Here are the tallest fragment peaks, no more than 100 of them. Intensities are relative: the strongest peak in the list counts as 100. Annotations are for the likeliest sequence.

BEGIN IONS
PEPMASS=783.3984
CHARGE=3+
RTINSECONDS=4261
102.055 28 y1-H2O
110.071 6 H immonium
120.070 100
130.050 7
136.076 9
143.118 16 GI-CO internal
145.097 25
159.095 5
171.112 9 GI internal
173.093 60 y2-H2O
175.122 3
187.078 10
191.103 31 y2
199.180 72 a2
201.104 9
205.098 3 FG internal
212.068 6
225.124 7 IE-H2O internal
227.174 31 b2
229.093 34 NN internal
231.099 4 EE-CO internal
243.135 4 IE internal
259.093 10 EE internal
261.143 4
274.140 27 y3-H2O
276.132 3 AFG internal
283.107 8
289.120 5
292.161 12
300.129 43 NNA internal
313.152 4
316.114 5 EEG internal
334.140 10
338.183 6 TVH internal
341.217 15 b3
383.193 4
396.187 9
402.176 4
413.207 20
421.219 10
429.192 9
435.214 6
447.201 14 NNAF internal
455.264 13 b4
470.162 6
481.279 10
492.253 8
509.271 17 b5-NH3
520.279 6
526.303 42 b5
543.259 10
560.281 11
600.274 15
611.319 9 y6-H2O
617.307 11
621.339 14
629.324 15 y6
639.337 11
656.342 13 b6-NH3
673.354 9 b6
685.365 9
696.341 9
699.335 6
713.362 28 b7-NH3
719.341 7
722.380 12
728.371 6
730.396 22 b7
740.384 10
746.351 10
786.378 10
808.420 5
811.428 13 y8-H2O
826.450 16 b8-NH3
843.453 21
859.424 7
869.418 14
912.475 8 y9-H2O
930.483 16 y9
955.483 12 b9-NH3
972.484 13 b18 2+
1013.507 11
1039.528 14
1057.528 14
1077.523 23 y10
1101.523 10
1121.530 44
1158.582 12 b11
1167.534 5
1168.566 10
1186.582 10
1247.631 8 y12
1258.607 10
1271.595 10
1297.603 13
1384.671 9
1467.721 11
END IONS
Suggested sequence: IINNAFGIEEGLM[+15.9949]TTVHSITAT
Est. probability: 0.99
PTMs: oxidation on M13
Elemental formula: C102H166N26O35S
Calculated monoisotopic mass: 2347.1730 Da
Mass error: +0.2 ppm
Explained intensity: 51%
Cleavages seen: 13 of 21
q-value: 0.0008
Neutral mass: 2347.173 Da

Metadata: Protease used: trypsin.